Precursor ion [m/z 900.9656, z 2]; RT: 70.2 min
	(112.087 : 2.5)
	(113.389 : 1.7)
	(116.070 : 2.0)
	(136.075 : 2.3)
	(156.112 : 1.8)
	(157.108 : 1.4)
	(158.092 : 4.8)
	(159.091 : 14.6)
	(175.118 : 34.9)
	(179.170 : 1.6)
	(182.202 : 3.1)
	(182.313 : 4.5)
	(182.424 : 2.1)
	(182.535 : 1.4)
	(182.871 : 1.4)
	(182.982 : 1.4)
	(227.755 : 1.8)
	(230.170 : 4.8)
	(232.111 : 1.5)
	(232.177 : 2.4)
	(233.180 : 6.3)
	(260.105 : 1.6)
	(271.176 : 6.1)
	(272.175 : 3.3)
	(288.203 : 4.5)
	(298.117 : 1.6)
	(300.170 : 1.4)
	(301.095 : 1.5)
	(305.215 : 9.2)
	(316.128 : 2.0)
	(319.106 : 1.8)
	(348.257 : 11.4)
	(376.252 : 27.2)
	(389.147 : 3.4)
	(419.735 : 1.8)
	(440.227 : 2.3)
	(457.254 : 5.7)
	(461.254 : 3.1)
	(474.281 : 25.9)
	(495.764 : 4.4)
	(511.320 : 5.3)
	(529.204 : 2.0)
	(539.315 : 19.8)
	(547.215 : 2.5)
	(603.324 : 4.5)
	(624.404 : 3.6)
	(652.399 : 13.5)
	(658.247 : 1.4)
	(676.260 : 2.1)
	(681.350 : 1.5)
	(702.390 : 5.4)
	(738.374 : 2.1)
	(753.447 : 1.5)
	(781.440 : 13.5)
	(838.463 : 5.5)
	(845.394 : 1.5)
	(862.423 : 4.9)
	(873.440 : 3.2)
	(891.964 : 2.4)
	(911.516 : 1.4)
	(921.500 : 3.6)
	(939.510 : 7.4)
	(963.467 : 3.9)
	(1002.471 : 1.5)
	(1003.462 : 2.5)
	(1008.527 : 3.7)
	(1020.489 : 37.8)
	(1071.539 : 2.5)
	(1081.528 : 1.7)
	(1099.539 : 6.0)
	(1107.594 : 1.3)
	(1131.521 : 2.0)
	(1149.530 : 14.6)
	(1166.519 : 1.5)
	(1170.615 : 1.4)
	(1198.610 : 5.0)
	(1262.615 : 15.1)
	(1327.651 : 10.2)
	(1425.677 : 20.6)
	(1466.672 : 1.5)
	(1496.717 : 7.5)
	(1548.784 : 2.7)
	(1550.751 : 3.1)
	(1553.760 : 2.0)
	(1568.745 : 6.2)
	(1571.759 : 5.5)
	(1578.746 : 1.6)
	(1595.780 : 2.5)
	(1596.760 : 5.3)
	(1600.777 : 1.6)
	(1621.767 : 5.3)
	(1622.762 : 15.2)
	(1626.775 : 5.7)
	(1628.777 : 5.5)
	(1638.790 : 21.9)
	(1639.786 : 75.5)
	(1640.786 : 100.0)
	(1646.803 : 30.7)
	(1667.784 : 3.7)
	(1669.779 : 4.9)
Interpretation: [TMTpro]-AYLEGTC[Carbamidomethyl]VEWLR (99%)
Formula: C75[13C]7H126N18[15N]2O23S; Bonds covered: 11 of 11; From protein: HLA class I histocompatibility antigen, C alpha chain (HLA-C, P10321); Protein positions: 182-193; Organism: Homo sapiens; Order taken from the database: none
Fragment ions: imm. R-NH3 at 112.087, imm. Y at 136.075, y1-H2O at 157.108, y1-NH3 at 158.092, imm. W at 159.091, y1 at 175.118, int(C[Carbamidomethyl]V-CO) at 232.111, int(C[Carbamidomethyl]V) at 260.105, y2-NH3 at 271.176, int(WL-CO) at 272.175, y2 at 288.203, int(EW-H2O) at 298.117, int(WL) at 300.170, int(GTC[Carbamidomethyl]-H2O) at 301.095, tag ion at 305.215, int(EW) at 316.128, int(GTC[Carbamidomethyl]) at 319.106, a1 at 348.257, b1 at 376.252, int(C[Carbamidomethyl]VE) at 389.147, y3-NH3 at 457.254, y3 at 474.281, a2 at 511.320, b2 at 539.315, y4 at 603.324, a3 at 624.404, b3 at 652.399, y5 at 702.390, a4 at 753.447, b4 at 781.440, b5 at 838.463, y6-NH3 at 845.394, y6 at 862.423, precursor-H2O++ at 891.964, a6 at 911.516, b6-H2O at 921.500, b6 at 939.510, y7 at 963.467, y8-H2O at 1002.471, y8-NH3 at 1003.462, y8 at 1020.489, a7 at 1071.539, b7-H2O at 1081.528, b7 at 1099.539, y9-H2O at 1131.521, y9 at 1149.530, a8 at 1170.615, b8 at 1198.610, y10 at 1262.615, b9 at 1327.651, y11 at 1425.677

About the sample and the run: The sample originates from Homo sapiens. Sample conditions: material: cells. Protein digestion was performed with trypsin. Fragmentation technique: HCD.